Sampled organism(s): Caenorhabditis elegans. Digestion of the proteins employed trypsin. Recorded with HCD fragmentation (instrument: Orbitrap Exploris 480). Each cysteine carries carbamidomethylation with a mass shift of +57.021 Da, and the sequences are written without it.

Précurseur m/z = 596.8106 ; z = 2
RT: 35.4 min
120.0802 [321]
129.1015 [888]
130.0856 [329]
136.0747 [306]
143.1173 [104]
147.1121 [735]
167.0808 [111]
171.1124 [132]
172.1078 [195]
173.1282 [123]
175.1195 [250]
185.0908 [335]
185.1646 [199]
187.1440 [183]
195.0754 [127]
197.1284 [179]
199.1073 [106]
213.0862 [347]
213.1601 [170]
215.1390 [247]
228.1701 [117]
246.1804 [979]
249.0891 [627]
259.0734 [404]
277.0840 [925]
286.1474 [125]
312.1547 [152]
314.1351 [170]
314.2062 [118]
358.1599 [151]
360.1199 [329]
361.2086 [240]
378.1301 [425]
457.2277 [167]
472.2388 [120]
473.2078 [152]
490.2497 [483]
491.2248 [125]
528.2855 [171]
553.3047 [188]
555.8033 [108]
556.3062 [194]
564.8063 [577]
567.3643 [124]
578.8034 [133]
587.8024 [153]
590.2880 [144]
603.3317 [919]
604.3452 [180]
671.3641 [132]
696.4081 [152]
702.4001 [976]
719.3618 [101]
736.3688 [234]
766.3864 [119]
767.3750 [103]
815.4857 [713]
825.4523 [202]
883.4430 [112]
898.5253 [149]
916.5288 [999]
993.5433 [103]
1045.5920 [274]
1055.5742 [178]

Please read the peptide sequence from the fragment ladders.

The precursor ion (m/z 596.8106, charge 2+) has a neutral mass of 1191.607 Da.

From a start of water plus a proton (19.018), the y ions read from the C-terminal end:
y1 147.1121: +128.0943 = K
y2 246.1804: +99.0683 = V
y3 361.2086: +115.0282 = D
y4 490.2497: +129.0411 = E
y5 603.3317: +113.0820 = L/I
y6 702.4001: +99.0684 = V
y7 815.4857: +113.0856 = L/I
y8 916.5288: +101.0431 = T
Taking the last y ion from MH+ leaves 276.09 = maybe E + M(+15.99); order not shown

b ions, from the N-terminus, starting at a proton (1.007):
b2 277.0840: +276.0767 = maybe E + M(+15.99); order not shown
b3 378.1301: +101.0461 = T
b5 590.2880: +212.1579 = maybe L/I + V; order not shown

Partial sequence: <gap 276.0767>TLVLEDVK. L is written for L/I.

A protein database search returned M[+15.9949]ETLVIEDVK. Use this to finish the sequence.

276.0767 Da is M[+15.9949]E, whose residues add up to 276.078.
Peptide mass: 1191.606 Da (calculated).

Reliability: very high, 99%
Peak labels: y1-H2O 129.1015, y1-NH3 130.0856, y1 147.1121, internal LV-CO 185.1646, internal TL-CO 187.1440, internal TL-H2O 197.1284, b2-CH4SO 213.0862, internal LV 213.1601, internal TL 215.1390, y2-H2O 228.1701, y2 246.1804, a2 249.0891, b2-H2O 259.0734, b2 277.0840, b3-CH4SO 314.1351, internal TLV 314.2062, internal IED 358.1599, b3-H2O 360.1199, y3 361.2086, b3 378.1301, internal VIED 457.2277, y4-H2O 472.2388, b4-H2O 473.2078, y4 490.2497, p-CH4SO^2+ 564.8063, p-H2O^2+ 587.8024, b5 590.2880, y5 603.3317, y6 702.4001, y7 815.4857, b8-CH4SO 883.4430, y8-H2O 898.5253, y8 916.5288